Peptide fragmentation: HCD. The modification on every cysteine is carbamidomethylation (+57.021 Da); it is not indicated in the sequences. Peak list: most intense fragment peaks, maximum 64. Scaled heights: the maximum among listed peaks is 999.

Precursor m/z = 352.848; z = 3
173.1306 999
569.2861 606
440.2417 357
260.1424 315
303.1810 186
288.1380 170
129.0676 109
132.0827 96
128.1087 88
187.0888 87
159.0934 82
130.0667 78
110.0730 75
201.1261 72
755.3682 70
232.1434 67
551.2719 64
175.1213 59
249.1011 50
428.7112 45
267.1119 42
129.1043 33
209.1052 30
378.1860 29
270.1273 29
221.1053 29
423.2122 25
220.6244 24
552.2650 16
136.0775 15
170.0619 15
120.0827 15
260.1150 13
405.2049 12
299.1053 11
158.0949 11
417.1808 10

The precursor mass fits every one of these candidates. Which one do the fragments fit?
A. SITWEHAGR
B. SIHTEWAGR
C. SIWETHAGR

Answer: A

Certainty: confident, 99%
Identified fragments:
- 175.1213: y1
- 232.1434: y2
- 303.1810: y3
- 440.2417: y4
- 220.6244: y4++
- 569.2861: y5
- 755.3682: y6
- 378.1860: y6++
- 428.7112: y7++
- 201.1261: b2
- 158.0949: y1-NH3
- 423.2122: y4-NH3
- 551.2719: y5-H2O
- 552.2650: y5-NH3
- 173.1306: a2
- 129.0676: int(AG)
- 209.1052: int(HA)
- 249.1011: int(EH-H2O)
- 260.1424: int(TW-CO)
- 267.1119: int(EH)
- 270.1273: int(TW-H2O)
- 288.1380: int(TW)
- 417.1808: int(TWE)
- 110.0730: imm(H)
- 159.0934: imm(W)